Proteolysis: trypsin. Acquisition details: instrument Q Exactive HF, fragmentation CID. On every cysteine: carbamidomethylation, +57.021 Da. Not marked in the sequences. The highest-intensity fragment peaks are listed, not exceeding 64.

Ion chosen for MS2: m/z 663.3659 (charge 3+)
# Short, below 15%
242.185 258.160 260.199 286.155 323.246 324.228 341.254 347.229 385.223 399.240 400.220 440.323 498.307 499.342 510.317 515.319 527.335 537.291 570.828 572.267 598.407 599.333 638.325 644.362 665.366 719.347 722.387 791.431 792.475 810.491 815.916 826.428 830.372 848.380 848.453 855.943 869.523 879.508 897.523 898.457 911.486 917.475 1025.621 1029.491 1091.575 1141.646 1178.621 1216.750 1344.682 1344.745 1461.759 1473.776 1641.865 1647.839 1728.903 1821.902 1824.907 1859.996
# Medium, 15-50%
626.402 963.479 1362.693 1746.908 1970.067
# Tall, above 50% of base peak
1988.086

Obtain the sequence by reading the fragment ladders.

The precursor has m/z 663.3659 and charge 3+, which gives a neutral mass of 1987.076 Da.

Take water plus a proton (19.018) as the start and read the y series from the C-terminus:
y2 260.199: +241.181 = perhaps K + L/I (order unknown)
y3 347.229: +87.030 = S
y5 515.319: +168.090 = perhaps A + P (order unknown)
y6 644.362: +129.043 = E
y7 791.431: +147.069 = F
y8 848.453: +57.022 = G
y9 963.479: +115.026 = tentatively D
y10 1091.575: +128.096 = K
y 1362.693: +271.118 = perhaps D + R (order unknown)
y 1461.759: +99.066 = V
y 1647.839: +186.080 = W
y 1746.908: +99.069 = V
y 1859.996: +113.088 = L/I
MH+ - last y ion: 128.09 = K

b ladder (N-terminus first), start = proton (1.007):
b2 242.185: +241.178 = perhaps K + L/I (order unknown)
b3 341.254: +99.069 = V
b4 527.335: +186.081 = W
b5 626.402: +99.067 = V
b7 810.491: +184.089 = perhaps P + S (order unknown)
b8 897.523: +87.032 = S
b9 1025.621: +128.098 = K
b 1344.745: +319.124 = a gap, not read here
b 1473.776: +129.031 = E
b 1641.865: +168.089 = perhaps A + P (order unknown)
b 1728.903: +87.038 = S
The last b ion falls 241.17 short of MH+ minus water, which corresponds to perhaps K + L/I (order unknown)

These steps get as far as KLVWV[184.089]SK[115.026]GFE[168.089]S[241.181], leaving the gaps open. L stands for leucine or isoleucine, which have the same mass.

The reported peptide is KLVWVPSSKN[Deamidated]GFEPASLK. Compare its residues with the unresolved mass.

184.089 = PS (calculated 184.085)
115.026 = N[Deamidated] (calculated 115.027)
168.089 = PA (calculated 168.090)
241.181 = LK (calculated 241.179)
Its calculated mass is 1987.078 Da, and the precursor gives 1987.076.

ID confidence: secure
Matched peaks: 242.19 [b2], 258.16 [y5++], 260.20 [y2], 286.16 [internal-VW], 323.25 [b3-H2O], 324.23 [b3-NH3], 341.25 [b3], 347.23 [y3], 385.22 [internal-VWV], 399.24 [internal-LVW], 400.22 [internal-PSSK], 498.31 [internal-LVWV], 499.34 [a4], 515.32 [y5], 527.34 [b4], 537.29 [y10-H2O++], 570.83 [b10++], 572.27 [internal-PSSKN[Deamidated]G], 598.41 [a5], 599.33 [b11++], 626.40 [b5], 644.36 [y6], 791.43 [y7], 792.48 [b7-H2O], 810.49 [b7], 815.92 [y15-NH3++], 848.45 [y8], 855.94 [b16-H2O++], 869.52 [a8], 879.51 [b8-H2O], 897.52 [b8], 963.48 [y9], 1025.62 [b9], 1091.58 [y10], 1344.68 [y13-H2O], 1344.75 [b12], 1362.69 [y13], 1461.76 [y14], 1473.78 [b13], 1641.87 [b15], 1647.84 [y15], 1728.90 [b16], 1746.91 [y16], 1860.00 [y17], 1988.09 [parent]